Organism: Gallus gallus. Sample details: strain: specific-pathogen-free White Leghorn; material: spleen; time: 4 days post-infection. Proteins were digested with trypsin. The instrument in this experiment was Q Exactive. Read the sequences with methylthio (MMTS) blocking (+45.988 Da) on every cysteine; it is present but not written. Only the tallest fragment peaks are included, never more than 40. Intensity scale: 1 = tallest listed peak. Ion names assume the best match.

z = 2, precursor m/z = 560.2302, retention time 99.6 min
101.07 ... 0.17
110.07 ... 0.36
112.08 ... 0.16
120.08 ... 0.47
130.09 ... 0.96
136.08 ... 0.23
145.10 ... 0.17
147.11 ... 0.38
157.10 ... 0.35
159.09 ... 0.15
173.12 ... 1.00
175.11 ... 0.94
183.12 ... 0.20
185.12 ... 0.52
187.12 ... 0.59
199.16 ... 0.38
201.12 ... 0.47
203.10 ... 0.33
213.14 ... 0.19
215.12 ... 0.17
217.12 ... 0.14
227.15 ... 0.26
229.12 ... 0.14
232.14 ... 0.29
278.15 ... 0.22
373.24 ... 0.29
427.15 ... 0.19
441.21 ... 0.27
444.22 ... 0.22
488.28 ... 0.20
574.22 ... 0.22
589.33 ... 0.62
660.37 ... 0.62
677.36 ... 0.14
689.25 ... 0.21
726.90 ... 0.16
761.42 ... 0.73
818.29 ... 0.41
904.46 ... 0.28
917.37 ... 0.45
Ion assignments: 147.11 is y1 +K, 278.15 is y2 +M, 427.15 is y3 +C, 574.22 is y4 +F, 689.25 is y5 +D, 818.29 is y6 +E, 203.10 is b2 +TT, 130.09 is y1-NH3, 120.08 is Imm-F
Best candidate: TTVEDFCMK [99%]
Formula: C46H74N10O16S3 | Monoisotopic mass: 1118.4446 Da | Mass error: +1.1 ppm | Intensity explained: 24% | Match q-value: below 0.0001 | Measured neutral mass: 1118.446 Da